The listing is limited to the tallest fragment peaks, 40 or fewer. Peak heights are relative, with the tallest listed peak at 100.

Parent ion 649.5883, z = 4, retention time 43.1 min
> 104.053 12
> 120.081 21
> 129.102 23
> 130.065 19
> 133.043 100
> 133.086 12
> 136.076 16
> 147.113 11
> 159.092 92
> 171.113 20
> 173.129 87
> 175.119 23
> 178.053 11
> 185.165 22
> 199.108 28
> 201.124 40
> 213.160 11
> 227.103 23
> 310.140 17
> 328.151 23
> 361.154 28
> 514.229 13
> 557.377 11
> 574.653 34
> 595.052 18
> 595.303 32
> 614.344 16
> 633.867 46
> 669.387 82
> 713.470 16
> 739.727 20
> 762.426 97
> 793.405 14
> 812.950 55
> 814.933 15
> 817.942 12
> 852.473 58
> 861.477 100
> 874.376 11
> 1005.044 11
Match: SLC[Carbamidomethyl]PETWPTWAGRPQDGVAVLVR - confident, 99%
Theoretical neutral mass: 2594.3064 Da
Precursor mass error: +6.8 ppm
Bonds covered: 11 of 22
From protein: Unconventional myosin-Ic (MYO1C, O00159)
Observed mass: 2594.324 Da
Order not fixed by the main ion series: S1-L2, P4-E5, T6-W7, G12-D16, G17-V18, A19-V22
What each peak is: 175.119 [y(1)], 557.377 [y(5)], 713.470 [y(7)], 633.867 [y(12) 2+], 669.387 [y(13) 2+], 762.426 [y(14) 2+], 812.950 [y(15) 2+], 861.477 [y(16) 2+], 574.653 [y(16) 3+], 1005.044 [y(18) 2+], 201.124 [b(2)], 361.154 [b(3)], 874.376 [b(7)], 852.473 [y(16)-H2O 2+], 173.129 [a(2)], 171.113 [int VA], 185.165 [int VL-CO], 199.108 [int PT], 213.160 [int VL], 227.103 [int PE], 310.140 [int PET-H2O], 328.151 [int PET], 514.229 [int PETW], 133.043 [Imm-C(cam)], 159.092 [Imm-W]

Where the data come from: Species: Homo sapiens. The sample: strain: HUVEC; material: endothelial cell lysate immunoprecipitate; method: nanoLC-MS/MS Q Exactive, label-free DDA. Peptides were generated by digestion with trypsin. How were the ions fragmented? By HCD.